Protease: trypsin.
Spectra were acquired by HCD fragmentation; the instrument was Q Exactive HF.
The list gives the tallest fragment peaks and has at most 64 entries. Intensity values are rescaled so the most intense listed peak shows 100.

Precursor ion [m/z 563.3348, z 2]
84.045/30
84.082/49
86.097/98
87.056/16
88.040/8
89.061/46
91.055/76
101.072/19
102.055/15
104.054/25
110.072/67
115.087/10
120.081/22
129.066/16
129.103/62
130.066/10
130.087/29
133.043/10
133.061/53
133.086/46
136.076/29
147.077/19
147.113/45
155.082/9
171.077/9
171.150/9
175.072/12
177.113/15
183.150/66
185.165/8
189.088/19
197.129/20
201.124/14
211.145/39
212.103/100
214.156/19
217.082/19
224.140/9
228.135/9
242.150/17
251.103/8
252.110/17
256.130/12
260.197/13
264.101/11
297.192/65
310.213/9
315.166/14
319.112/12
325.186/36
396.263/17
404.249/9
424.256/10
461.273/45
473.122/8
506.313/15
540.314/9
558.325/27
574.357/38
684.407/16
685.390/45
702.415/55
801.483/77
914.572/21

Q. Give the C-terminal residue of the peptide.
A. K (lysine).

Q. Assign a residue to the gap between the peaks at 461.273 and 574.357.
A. A difference of 113.084 is observed; it matches leucine or isoleucine (L/I), residue mass 113.084.

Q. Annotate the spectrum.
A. 147.113 -> y1 +K; 260.197 -> y2 +L; 404.249 -> y4 +GS; 461.273 -> y5 +G; 574.357 -> y6 +L; 702.415 -> y7 +Q; 801.483 -> y8 +V; 914.572 -> y9 +L; 506.313 -> y10^2 +P; 212.103 -> b3 +GGP; 325.186 -> b4 +L; 424.256 -> b5 +V; 129.103 -> y1-H2O; 130.087 -> y1-NH3; 684.407 -> y7-H2O; 685.390 -> y7-NH3; 87.056 -> a2; 297.192 -> a4; 396.263 -> a5; 228.135 -> internal LGG; 310.213 -> internal PLV; 315.166 -> internal LGGS; 84.045 -> Imm-Q-NH3; 84.082 -> Imm-K-NH3; 86.097 -> Imm-L/I; 101.072 -> Imm-Q

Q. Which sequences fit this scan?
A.
#1 GGPLVQLGGSLK | 99%

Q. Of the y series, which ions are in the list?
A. y1, y2, y4, y5, y6, y7, y8, y9 and y10.